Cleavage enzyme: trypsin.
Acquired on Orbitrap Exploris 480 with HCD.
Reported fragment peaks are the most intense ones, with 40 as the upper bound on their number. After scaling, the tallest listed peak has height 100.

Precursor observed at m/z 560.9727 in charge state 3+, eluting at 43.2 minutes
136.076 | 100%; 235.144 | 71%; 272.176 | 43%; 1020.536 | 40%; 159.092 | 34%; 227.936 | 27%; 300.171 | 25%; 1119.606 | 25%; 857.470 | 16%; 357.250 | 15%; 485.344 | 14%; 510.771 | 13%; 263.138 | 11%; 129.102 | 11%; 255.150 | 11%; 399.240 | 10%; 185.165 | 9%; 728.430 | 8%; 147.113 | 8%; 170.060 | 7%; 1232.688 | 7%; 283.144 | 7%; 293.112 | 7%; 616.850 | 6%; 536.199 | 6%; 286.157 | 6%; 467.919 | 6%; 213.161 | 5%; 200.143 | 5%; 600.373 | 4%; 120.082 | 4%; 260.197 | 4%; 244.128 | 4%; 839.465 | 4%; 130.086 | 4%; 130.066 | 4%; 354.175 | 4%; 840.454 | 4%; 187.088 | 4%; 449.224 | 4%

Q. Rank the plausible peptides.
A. YVWLVYEQDKPLK
Confidence in the match: 99%
Other possibilities: nothing close

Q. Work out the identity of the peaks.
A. y1 147.113 | y2 260.197 | y3 357.250 | y4 485.344 | y5 600.373 | y6 728.430 | y7 857.470 | y8 1020.536 | y8^2 510.771 | y9 1119.606 | y10 1232.688 | y10^2 616.850 | b2 263.138 | b3 449.224 | y1-H2O 129.102 | y1-NH3 130.086 | y7-H2O 839.465 | y7-NH3 840.454 | a2 235.144 | int(LV-CO) 185.165 | int(LV) 213.161 | int(DK) 244.128 | int(WL-CO) 272.176 | int(VW) 286.157 | int(YE) 293.112 | int(WL) 300.171 | int(VWL) 399.240 | int(YEQD) 536.199 | imm. Y 136.076 | imm. W 159.092

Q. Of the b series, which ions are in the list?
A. b2 and b3.

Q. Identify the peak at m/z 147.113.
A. You are looking at y1 at m/z 147.113, which corresponds to the last residue (K), charge 1+.

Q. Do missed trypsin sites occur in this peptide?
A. Zero.

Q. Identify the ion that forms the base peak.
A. m/z 136.076 = imm. Y; the immonium ion of tyrosine.